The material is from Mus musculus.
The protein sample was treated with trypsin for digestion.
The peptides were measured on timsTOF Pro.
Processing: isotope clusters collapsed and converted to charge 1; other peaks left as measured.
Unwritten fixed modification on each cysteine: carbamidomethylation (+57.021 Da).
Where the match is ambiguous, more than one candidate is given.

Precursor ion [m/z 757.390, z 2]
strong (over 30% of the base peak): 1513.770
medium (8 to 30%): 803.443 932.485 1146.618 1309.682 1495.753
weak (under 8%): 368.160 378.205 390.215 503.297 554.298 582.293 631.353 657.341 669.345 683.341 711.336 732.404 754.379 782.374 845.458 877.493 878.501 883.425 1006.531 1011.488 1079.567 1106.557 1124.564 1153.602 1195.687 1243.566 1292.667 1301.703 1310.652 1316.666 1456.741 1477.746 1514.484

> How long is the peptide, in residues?
The peptide has 12 residues.

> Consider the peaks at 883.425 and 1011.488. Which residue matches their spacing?
The interval measures 128.063 and matches glutamine (Q), residue mass 128.059.

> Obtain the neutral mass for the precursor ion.
First m/z − 1.00728, then × 2: 1512.765 Da.

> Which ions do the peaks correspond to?
  390.215 y3 +WGK
  503.297 y4 +L
  631.353 y5 +Q
  732.404 y6 +T
  803.443 y7 +A
  932.485 y8 +E
  1146.618 y9 +K(hib)
  1309.682 y10 +Y
  1456.741 y11 +F
  368.160 b3 +GFY
  582.293 b4 +K(hib)
  711.336 b5 +E
  782.374 b6 +A
  883.425 b7 +T
  1011.488 b8 +Q
  1124.564 b9 +L
  1310.652 b10 +W
  1106.557 b9-H2O
  554.298 a4
  683.341 a5
  754.379 a6
  1513.770 precursor
  378.205 int. YK(hib)

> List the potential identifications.
GFYK(hib)EATQLWGK
Confidence in the match: 90%

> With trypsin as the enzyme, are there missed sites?
None present.

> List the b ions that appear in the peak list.
b3, b4, b5, b6, b7, b8, b9 and b10.

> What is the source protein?
Retinoid-inducible serine carboxypeptidase (Scpep1, Q920A5), residues 244 to 255.